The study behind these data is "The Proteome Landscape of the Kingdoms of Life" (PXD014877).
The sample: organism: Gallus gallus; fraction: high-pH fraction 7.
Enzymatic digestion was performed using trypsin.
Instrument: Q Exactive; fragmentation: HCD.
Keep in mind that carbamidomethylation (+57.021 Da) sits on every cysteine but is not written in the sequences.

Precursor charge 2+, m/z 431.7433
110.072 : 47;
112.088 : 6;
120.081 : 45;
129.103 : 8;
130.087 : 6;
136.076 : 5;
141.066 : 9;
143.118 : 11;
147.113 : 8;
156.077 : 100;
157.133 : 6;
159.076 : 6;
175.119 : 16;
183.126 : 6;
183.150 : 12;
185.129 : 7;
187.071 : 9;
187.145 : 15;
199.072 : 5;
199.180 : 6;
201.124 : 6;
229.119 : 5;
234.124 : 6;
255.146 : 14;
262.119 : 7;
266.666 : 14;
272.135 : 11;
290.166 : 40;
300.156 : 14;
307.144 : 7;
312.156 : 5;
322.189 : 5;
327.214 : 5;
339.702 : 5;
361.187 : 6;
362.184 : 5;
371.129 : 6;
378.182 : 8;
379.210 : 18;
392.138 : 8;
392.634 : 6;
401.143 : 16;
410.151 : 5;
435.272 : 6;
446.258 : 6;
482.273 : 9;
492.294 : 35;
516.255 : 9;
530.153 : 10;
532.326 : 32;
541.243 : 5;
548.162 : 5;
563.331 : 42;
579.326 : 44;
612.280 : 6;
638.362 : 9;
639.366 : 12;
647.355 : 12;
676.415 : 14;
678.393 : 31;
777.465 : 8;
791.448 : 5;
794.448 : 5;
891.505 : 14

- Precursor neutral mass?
  861.472 Da, from (m/z − 1.00728) × 2.

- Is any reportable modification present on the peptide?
  No.

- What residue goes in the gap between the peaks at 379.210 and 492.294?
  The residue mass of leucine or isoleucine (L/I) is 113.084, which matches the gap of 113.084.

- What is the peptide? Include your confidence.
  1. ADLALFGR 0.99

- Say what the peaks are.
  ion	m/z
Imm-R-NH3	112.088
Imm-F	120.081
a2	159.076
y1	175.119
b2	187.071
b3	300.156
y3-NH3	362.184
y3	379.210
y4	492.294
y5	563.331
y6	676.415
y7	791.448

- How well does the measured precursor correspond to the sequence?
  The expected m/z is 431.7427, making the error +1.4 ppm.

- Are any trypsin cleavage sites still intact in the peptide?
  No.